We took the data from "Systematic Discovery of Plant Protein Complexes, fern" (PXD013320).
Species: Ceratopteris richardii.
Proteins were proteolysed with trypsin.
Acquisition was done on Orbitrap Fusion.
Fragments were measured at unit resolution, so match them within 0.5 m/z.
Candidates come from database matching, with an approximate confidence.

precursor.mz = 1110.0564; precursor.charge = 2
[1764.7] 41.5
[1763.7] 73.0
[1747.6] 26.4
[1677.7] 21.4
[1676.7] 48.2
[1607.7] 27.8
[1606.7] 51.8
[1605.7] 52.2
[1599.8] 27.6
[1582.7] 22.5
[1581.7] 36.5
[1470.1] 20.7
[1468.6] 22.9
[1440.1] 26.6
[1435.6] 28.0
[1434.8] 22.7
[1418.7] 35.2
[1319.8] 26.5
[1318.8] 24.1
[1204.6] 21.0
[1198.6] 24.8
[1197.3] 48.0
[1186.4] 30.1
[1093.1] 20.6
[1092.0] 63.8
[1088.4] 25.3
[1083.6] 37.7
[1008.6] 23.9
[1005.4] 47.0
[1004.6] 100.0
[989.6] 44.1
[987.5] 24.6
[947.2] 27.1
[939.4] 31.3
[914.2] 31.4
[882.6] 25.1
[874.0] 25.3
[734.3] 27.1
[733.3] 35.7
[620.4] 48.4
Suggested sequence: AVATISAGNDDSIGTLIADATDK [99%]
PTMs: none; Calculated monoisotopic mass: 2218.0965 Da; Error: +0.8 ppm; Bonds covered: 12 of 22; Species: Ceratopteris richardii; Order not shown by the fragments: A1-A3, G8-N9, S12-I13, T15-L16, A18-K23
Annotation:
y6: 620.4
y7: 733.3
y18++ or b10-H2O: 882.6
y19++: 939.4
y9: 947.2
y10-NH3 or a11: 987.5
y20++: 989.6
y10: 1004.6
y10 13C: 1005.4
b13-NH3: 1198.6
y12: 1204.6
y13: 1319.8
y14: 1434.8
b16-H2O: 1468.6
b17-H2O: 1581.7
b17-H2O 13C: 1582.7
b17: 1599.8
y16: 1605.7
y16 13C: 1606.7
y17: 1676.7
y17 13C: 1677.7
y18: 1763.7
y18 13C: 1764.7